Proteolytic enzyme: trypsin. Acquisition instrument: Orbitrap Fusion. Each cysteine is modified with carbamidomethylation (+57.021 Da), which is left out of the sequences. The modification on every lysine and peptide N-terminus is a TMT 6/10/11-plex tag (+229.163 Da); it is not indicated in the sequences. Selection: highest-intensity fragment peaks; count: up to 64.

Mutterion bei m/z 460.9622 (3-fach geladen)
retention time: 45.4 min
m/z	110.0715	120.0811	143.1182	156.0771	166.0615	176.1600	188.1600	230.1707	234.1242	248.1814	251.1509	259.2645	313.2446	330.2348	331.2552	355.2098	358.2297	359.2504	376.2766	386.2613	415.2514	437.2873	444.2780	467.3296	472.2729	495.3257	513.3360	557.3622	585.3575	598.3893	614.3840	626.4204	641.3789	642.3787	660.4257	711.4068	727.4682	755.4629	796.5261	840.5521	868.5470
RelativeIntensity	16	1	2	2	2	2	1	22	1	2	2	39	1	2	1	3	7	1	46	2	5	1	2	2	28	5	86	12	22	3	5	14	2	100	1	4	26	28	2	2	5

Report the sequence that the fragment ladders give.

Neutral mass 1379.865 Da (precursor m/z 460.9622, 3+).

y fragments, read from the C-terminus, starting with one water and one proton (19.018):
y1 376.2766: +357.2588 = K(+229.16)
y2 513.3360: +137.0594 = H
y3 626.4204: +113.0844 = L/I
y5 796.5261: +170.1057 = possibly A + V, or G + L/I (order not shown)
Remainder from the last y ion to MH+: 584.35 = unidentified residues

b ladder, read from the N-terminal end, beginning with a proton (1.007):
b1 358.2297: +357.2224 = Q with the terminal +229.16
b2 415.2514: +57.0217 = G
b3 472.2729: +57.0215 = G
b4 585.3575: +113.0846 = L/I
b5 642.3787: +57.0212 = G
b6 755.4629: +113.0842 = L/I
b7 868.5470: +113.0841 = L/I
Taking water and the last b ion from MH+ leaves 494.31 = possibly H + K(+229.16) (order not shown)

Peptide: QGGLGIIHK | calculated mass: 1379.865 Da. Note that the steps do not separate L from I.

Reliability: very high, 99%
Annotation:
m/z 376.28: y1
m/z 513.34: y2
m/z 626.42: y3
m/z 796.53: y5
m/z 358.23: b1
m/z 415.25: b2
m/z 472.27: b3
m/z 585.36: b4
m/z 642.38: b5
m/z 755.46: b6
m/z 868.55: b7
m/z 359.25: y1-NH3
m/z 495.33: y2-H2O
m/z 330.23: a1
m/z 444.28: a3
m/z 557.36: a4
m/z 614.38: a5
m/z 727.47: a6
m/z 840.55: a7
m/z 251.15: internal-IH
m/z 110.07: Imm-H
m/z 230.17: intact tag